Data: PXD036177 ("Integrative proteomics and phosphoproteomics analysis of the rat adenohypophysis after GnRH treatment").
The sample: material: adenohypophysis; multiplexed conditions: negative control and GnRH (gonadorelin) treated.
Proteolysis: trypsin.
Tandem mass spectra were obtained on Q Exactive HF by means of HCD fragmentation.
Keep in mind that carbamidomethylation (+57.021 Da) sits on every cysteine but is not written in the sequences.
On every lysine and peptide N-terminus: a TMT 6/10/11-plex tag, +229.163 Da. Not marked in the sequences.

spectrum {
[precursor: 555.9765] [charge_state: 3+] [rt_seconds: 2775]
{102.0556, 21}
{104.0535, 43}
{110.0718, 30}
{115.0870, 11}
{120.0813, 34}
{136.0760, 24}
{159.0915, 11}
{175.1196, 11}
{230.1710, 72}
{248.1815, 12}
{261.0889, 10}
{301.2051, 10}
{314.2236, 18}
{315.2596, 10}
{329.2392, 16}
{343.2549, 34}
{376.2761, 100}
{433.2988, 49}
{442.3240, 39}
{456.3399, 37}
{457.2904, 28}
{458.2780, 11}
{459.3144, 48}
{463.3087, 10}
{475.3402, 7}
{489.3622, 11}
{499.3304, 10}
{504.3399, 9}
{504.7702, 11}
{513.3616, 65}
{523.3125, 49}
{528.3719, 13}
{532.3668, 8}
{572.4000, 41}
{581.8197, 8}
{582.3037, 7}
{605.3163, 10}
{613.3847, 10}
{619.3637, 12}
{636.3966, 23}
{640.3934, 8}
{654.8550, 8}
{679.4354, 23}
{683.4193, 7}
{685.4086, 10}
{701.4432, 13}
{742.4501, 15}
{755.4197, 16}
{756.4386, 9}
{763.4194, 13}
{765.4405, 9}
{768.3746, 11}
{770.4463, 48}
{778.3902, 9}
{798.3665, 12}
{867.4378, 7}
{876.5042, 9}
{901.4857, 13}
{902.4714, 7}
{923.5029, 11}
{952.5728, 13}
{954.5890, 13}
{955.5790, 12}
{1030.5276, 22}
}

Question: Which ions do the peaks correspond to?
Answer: y1+ = 376.2761, y2+ = 523.3125, y3+ = 636.3966, y4+ = 765.4405, b1+ = 343.2549, b2+ = 456.3399, b3+ = 513.3616, b5+ = 770.4463, b6+ = 901.4857, b7+ = 1030.5276, y2-CH4SO+ = 459.3144, y3-CH4SO+ = 572.4000, y3-NH3+ = 619.3637, y4-CH4SO+ = 701.4432, a1+ = 315.2596, a5+ = 742.4501, immonium E = 102.0556, immonium M = 104.0535, intact tag = 230.1710

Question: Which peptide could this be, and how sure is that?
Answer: LLGPCMEIM(ox)K
Conf.: very strong

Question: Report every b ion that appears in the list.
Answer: b1, b2, b3, b5, b6 and b7.

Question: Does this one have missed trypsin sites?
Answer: Missed sites: 0.